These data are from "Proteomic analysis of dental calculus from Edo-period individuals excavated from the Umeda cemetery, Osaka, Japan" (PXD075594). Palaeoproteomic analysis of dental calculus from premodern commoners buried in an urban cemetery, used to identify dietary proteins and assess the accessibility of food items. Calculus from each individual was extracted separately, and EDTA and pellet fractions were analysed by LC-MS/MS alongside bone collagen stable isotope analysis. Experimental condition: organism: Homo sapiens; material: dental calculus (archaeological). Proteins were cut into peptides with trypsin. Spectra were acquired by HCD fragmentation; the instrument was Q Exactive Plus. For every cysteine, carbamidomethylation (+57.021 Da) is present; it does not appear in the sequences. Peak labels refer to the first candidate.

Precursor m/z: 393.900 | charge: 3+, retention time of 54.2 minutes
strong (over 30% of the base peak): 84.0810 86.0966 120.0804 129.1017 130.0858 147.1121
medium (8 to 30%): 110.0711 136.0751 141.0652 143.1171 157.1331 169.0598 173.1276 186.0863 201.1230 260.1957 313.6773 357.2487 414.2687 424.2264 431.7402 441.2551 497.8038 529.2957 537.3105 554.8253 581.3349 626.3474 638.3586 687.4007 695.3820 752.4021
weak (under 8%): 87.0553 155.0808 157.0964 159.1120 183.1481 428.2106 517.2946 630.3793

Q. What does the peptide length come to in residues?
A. Residues: 11.

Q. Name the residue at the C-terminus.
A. The residue is lysine (K).

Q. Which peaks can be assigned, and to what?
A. 147.11 y1 +K, 260.20 y2 +L, 357.25 y3 +P, 414.27 y4 +G, 529.30 y5 +N[Deamidated], 626.35 y6 +P, 313.68 y6^2+, 497.80 y9^2+ +VRL, 554.83 y10^2+ +N, 186.09 b2 +AN, 441.26 b4 +VR, 517.29 b10^2+, 129.10 y1-18, 130.09 y1-17, 169.06 b2-17, 424.23 b4-17, 537.31 b5-17, 155.08 GP internal, 84.08 imm. K-17, 86.10 imm. L/I, 87.06 imm. N

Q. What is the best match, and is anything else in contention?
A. ANVRLPN[Deamidated]GPLK
Match confidence: 99%

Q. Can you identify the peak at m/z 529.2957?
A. m/z 529.2957, ion y5, the last 5 residues (NGPLK), charge 1+.

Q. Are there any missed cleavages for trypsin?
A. After R4; 1 in total.

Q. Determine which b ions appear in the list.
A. b2, b4 and b10.